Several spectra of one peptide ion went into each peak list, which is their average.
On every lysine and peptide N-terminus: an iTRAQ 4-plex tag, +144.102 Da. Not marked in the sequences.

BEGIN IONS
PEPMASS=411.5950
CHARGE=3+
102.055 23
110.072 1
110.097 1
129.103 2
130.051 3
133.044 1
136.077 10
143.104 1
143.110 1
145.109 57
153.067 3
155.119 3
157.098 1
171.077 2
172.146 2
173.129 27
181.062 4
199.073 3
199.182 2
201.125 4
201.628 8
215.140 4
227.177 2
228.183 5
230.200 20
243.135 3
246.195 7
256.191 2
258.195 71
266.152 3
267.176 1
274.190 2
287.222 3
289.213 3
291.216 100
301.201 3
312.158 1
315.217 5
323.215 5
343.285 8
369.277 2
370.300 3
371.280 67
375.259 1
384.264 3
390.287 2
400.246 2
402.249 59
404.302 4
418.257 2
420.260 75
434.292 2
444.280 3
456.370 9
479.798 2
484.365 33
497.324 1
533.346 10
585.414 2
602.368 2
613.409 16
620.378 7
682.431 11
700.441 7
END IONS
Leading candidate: LILESLEK (moderate); alternatively LLIESLEK (very low)
Fragment ions (first sequence): 102.055 = immonium E, 145.109 = whole tag, 173.129 = internal SL-28, 199.182 = internal IL-28, 201.125 = internal SL, 201.628 = y2-18^2+, 215.140 = internal LE-28, 227.177 = internal IL, 230.200 = a1, 243.135 = internal LE, 258.195 = b1, 267.176 = y3^2+, 274.190 = y1-17, 291.216 = y1, 343.285 = a2, 371.280 = b2, 402.249 = y2-18, 420.260 = y2, 456.370 = a3, 484.365 = b3, 533.346 = y3, 585.414 = a4, 602.368 = y4-18, 613.409 = b4, 620.378 = y4, 682.431 = b5-18, 700.441 = b5

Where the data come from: Taxon: Plasmodium falciparum. Tandem mass spectra were obtained by HCD.